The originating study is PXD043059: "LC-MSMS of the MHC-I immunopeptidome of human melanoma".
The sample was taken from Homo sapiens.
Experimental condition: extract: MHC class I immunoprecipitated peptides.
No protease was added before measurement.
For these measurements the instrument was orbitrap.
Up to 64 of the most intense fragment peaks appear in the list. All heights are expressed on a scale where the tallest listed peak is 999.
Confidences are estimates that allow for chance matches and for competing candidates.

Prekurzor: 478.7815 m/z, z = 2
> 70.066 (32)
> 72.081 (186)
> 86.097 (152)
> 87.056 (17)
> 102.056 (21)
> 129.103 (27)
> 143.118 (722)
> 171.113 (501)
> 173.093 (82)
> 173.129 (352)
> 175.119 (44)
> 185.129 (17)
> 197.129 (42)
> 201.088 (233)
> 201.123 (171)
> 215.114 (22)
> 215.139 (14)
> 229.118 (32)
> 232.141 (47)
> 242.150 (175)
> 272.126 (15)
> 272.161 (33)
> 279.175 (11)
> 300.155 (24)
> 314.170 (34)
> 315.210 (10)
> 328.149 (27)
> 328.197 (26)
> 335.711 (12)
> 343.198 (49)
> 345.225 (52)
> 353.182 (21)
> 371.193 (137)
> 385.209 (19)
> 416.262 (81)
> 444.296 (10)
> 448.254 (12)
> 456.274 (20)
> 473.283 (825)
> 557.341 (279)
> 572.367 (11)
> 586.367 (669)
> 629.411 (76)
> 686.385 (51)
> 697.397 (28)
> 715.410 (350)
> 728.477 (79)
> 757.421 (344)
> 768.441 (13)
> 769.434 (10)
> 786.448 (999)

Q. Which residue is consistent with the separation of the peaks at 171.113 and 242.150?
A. The gap equals 71.037 and corresponds to alanine (A), which has a residue mass of 71.037.

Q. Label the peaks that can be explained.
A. 786.448 = y8; 473.283 = y5; 143.118 = a2; 586.367 = y6; 171.113 = b2; 715.410 = y7; 201.088 = int AE; 72.081 = immonium V; 242.150 = b3; 86.097 = immonium L/I; 371.193 = b4; 173.093 = int AE-CO; 416.262 = y4; 345.225 = y3; 343.198 = a4; 232.141 = y2; 175.119 = y1; 314.170 = int AEI; 697.397 = y7-H2O; 328.197 = y3-NH3; 300.155 = int VAE; 215.114 = y2-NH3; 353.182 = b4-H2O; 102.056 = immonium E; 185.129 = int AL; 768.441 = y8-H2O

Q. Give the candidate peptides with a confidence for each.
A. AVAEIGALGR
Match confidence: 99%
Alternative assignments: none in contention

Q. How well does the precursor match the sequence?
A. Theory gives m/z 478.7798; the error is then +3.5 ppm.

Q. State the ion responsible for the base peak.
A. The peak at m/z 786.448 is y8: the last 8 residues (AEIGALGR), charge 1+.

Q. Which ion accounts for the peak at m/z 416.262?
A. That peak, m/z 416.262, is y4: the last 4 residues (ALGR), charge 1+.

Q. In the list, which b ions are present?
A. b2, b3 and b4.